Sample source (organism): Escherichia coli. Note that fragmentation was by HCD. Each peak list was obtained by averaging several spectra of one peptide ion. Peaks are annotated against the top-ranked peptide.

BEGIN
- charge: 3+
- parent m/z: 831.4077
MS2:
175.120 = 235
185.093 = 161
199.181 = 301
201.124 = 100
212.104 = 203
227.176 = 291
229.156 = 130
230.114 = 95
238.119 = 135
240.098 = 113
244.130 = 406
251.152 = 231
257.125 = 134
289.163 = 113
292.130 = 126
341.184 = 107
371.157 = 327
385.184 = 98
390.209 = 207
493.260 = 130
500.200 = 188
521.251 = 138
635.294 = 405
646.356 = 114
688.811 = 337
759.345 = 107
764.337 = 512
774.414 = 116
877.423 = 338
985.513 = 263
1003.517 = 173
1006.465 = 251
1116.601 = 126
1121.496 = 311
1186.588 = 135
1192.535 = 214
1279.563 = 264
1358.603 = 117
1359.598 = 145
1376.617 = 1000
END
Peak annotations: y1 at 175.120, y2 at 289.163, y3 at 390.209, y4 at 521.251, y5 at 635.294, y6 at 764.337, y7 at 877.423, y8 at 1006.465, y9 at 1121.496, y10 at 1192.535, y11 at 1279.563, y12 at 1376.617, y12^2 at 688.811, b2 at 227.176, b5 at 646.356, b6 at 774.414, b8 at 1003.517, b9 at 1116.601, y12-H2O at 1358.603, y12-NH3 at 1359.598, b8-H2O at 985.513, a2 at 199.181, internal PS at 185.093, internal QT-H2O at 212.104, internal QT at 230.114, internal QQ at 257.125, internal YQ at 292.130, internal PSAD at 371.157, internal QQQ at 385.184, internal PSADE at 500.200
Best candidate: ILYQQQQTLPSADELENMTNR [99%]
Calculated monoisotopic mass: 2491.2013 Da
Protein match: Mechanosensitive channel MscK (mscK, P77338)
Protein positions: 348-368